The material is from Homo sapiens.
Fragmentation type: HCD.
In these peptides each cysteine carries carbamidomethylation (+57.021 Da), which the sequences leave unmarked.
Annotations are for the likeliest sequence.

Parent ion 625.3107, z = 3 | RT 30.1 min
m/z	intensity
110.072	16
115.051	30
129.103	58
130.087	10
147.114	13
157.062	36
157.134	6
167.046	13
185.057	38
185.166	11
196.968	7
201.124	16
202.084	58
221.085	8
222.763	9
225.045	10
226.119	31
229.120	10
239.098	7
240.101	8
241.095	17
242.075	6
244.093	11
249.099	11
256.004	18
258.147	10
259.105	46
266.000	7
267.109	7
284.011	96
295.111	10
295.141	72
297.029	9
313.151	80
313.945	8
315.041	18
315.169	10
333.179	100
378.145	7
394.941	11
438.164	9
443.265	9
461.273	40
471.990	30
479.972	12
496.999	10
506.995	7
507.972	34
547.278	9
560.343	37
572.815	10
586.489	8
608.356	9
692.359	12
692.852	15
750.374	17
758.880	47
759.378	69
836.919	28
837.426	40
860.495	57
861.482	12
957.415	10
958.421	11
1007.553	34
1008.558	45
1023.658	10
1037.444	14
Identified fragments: 147.114 (y1 +K), 333.179 (y3 +GE), 461.273 (y4 +K), 560.343 (y5 +V), 860.495 (y8 +SNV), 1007.553 (y9 +F), 572.815 (y10++ +H), 758.880 (y13++ +DQE), 836.919 (y15++ +GV), 202.084 (b2 +SN), 259.105 (b3 +G), 129.103 (y1-H2O), 130.087 (y1-NH3), 258.147 (y2-H2O), 315.169 (y3-H2O), 443.265 (y4-H2O), 692.359 (y12-H2O++), 692.852 (y12-NH3++), 750.374 (y13-NH3++), 185.057 (b2-NH3), 241.095 (b3-H2O), 242.075 (b3-NH3), 110.072 (H immonium), 759.378 (y13++ M+1), 837.426 (y15++ M+1)
Peptide call: SNGVDQEHFSNVVKGEK (99%)
Formula: C79H124N24O29 | Precursor mass error: +7.3 ppm | Share of listed intensity explained: 50% | Source protein: Tropomodulin-3 (TMOD3, Q9NYL9) | Protein's organism: Homo sapiens | Precursor neutral mass: 1872.910 Da